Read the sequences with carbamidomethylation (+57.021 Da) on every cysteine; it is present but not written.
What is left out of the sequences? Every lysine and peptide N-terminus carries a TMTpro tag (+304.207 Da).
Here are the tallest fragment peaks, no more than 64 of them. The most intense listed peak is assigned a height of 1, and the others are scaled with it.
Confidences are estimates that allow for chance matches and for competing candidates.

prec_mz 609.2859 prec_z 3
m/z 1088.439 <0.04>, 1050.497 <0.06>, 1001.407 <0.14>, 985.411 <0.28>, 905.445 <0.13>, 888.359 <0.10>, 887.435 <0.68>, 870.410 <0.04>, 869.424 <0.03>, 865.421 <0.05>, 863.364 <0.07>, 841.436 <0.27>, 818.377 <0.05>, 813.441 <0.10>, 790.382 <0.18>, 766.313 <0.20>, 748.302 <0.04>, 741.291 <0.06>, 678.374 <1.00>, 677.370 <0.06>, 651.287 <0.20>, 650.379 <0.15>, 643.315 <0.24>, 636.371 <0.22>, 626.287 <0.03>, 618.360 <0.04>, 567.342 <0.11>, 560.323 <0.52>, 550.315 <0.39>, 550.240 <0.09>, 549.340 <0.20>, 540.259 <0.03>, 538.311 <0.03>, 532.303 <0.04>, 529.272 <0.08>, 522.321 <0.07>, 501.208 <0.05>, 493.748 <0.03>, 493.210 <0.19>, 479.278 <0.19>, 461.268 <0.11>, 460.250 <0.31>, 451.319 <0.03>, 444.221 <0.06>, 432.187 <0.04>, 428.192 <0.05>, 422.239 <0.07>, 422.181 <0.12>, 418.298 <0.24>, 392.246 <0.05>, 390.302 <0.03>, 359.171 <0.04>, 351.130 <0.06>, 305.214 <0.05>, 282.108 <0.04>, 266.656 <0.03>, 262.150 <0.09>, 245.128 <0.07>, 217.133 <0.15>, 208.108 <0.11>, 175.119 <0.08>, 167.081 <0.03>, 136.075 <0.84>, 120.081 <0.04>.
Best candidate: SSAQYPFNS[Phospho]PTSR
Est. probability: 0.99
Runners-up: -
Mods: phosphorylation on S9; Chemical formula: C70[13C]7H118N19[15N]2O28P; Theoretical neutral mass: 1824.8368 Da; Error: -0.5 ppm; Protein: Transcription factor RFX4 (RFX4, Q33E94); Residues: 642-654
Peak identities: immonium F 120.081, immonium Y 136.075, y1 175.119, PF-CO internal 217.133, PF internal 245.128, y2 262.150, whole tag 305.214, PFN internal 359.171, b1 392.246, y8-H3PO4++ 444.221, y4 460.250, b2-H2O 461.268, b2 479.278, y8++ 493.210, a3 522.321, y5-H3PO4 529.272, b3-H2O 532.303, b3 550.315, y6-H3PO4 643.315, a4 650.379, b4 678.374, y6 741.291, y7-H3PO4 790.382, a5 813.441, b5 841.436, y8-H3PO4 887.435, y7 888.359, y8 985.411, y9-H3PO4 1050.497

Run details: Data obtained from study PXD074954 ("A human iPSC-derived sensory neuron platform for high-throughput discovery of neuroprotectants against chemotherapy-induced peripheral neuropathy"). Derived from Homo sapiens. Conditions of this sample: run type: fraction series; extract: Fe-NTA phosphopeptide enrichment; fraction: 6. Peptides were produced with trypsin as the protease. The spectra come from Orbitrap Ascend, and fragmentation was by HCD.